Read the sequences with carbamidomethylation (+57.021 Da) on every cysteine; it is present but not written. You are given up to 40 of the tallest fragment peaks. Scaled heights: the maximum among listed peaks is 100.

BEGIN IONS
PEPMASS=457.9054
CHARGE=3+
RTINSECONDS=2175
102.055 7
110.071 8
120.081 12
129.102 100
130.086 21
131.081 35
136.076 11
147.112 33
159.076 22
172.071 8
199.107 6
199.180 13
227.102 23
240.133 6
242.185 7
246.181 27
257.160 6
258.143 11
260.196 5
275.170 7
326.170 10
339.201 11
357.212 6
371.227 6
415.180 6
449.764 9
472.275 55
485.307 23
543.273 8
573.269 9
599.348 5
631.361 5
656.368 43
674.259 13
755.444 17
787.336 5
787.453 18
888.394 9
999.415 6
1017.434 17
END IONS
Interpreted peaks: 102.055 (imm. E) | 129.102 (y1-H2O) | 130.086 (y1-NH3) | 147.112 (y1) | 199.180 (a2) | 246.181 (y2) | 326.170 (int PEV) | 357.212 (y3-H2O) | 371.227 (int LKE) | 472.275 (y4) | 573.269 (y10²⁺) | 888.394 (y8) | 1017.434 (y9)
Suggested sequence: ILKEGDEDPEVK - 99%
Elemental formula: C59H98N14O23
Precursor mass error: +1.1 ppm
Organism: Mytilus edulis
Measured neutral mass: 1370.694 Da
Residues the ladder does not order: G5-D8, P9-E10

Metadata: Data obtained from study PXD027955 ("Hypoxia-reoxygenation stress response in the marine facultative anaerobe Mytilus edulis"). Taxon: Mytilus edulis. Sample conditions: material: digestive gland mitochondria; extract: phosphoprotein enrichment; treatment: hypoxia-reoxygenation (10 min anoxia, 15 min reoxygenation). The digesting enzyme was trypsin. The mass spectrometer was Q Exactive.